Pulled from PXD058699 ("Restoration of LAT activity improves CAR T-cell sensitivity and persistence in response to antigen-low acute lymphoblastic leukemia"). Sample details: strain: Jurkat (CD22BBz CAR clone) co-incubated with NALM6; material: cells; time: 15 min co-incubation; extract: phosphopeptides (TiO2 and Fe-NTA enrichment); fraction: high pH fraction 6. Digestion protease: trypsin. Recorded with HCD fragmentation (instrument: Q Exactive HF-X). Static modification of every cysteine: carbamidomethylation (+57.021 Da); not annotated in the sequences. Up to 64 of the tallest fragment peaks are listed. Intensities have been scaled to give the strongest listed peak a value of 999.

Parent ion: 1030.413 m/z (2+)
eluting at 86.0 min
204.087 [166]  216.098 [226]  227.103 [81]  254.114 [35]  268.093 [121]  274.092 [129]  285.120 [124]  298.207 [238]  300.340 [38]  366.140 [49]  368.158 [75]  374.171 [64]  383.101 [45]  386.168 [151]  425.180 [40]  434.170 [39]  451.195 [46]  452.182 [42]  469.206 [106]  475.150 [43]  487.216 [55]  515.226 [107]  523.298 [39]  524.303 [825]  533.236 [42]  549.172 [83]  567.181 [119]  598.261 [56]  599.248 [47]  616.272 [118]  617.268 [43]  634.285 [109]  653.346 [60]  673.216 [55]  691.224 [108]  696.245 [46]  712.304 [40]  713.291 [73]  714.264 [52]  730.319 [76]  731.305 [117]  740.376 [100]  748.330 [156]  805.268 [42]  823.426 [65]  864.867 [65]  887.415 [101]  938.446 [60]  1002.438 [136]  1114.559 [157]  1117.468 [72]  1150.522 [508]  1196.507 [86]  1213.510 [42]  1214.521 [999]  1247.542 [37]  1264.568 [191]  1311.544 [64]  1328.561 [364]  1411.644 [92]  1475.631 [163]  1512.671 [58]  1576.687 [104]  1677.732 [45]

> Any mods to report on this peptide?
Affirmative: phosphorylation on S3, oxidation on M11 and a SILAC label on K17.

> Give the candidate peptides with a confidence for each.
SQS(+79.97)TTFNPDDM(+15.99)SEPEFK(+4.03)
Confidence: probable, 95%

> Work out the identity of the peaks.
* 1214.521 = y10
* 524.303 = y4
* 1150.522 = y10-CH4SO
* 1328.561 = y11
* 298.207 = y2
* 216.098 = b2
* 1264.568 = y11-CH4SO
* 1475.631 = y12
* 748.330 = b7-H3PO4
* 386.168 = b4-H3PO4
* 1002.438 = y8
* 285.120 = b3-H3PO4
* 567.181 = b5-H2O
* 634.285 = b6-H3PO4
* 691.224 = int. PDDM(+15.99)SE
* 1576.687 = y13
* 887.415 = y7
* 740.376 = y6
* 1196.507 = y10-H2O
* 227.103 = int. EP
* 1117.468 = y9
* 1311.544 = y11-NH3
* 374.171 = int. PEF
* 653.346 = y5
* 938.446 = y8-CH4SO
* 487.216 = b5-H3PO4
* 599.248 = y10-NH3++
* 383.101 = b3
* 1677.732 = y14
* 475.150 = int. PDDM(+15.99)

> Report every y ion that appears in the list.
y2, y4, y5, y6, y7, y8, y9, y10, y11, y12, y13 and y14.